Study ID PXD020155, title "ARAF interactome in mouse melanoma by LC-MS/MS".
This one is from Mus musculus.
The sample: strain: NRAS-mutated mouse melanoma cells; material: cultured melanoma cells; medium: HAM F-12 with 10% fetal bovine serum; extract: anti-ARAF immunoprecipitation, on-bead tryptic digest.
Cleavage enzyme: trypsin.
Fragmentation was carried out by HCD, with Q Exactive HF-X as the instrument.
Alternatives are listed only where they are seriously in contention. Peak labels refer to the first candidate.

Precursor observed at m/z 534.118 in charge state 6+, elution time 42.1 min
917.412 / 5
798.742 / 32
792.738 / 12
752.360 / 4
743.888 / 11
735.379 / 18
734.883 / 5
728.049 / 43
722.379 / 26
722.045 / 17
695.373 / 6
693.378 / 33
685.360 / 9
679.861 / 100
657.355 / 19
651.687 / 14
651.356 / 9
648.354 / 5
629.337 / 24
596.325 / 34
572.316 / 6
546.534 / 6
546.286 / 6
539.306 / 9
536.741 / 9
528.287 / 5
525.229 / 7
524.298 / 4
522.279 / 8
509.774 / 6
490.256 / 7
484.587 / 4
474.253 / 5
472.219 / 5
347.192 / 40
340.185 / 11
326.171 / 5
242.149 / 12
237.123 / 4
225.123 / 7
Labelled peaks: 539.306 [y5], 596.325 [y6 +G], 693.378 [y7 +P], 347.192 [y7++], 509.774 [y10++ +PDL], 340.185 [y10+++], 657.355 [b17+++], 728.049 [b19+++ +PD], 798.742 [b21+++ +PD], 522.279 [y5-NH3], 225.123 [b2-H2O], 326.171 [int. PDL]
Peptide call: ELRPQGLPRPKPERDAEPDPDLPGGGLHR (confidence 0.90)
Modifications: none
Elemental formula: C138H223N45O43
Calculated mass: 3198.6646 Da
Bond coverage: 6 of 28
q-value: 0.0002
Neutral mass: 3198.664 Da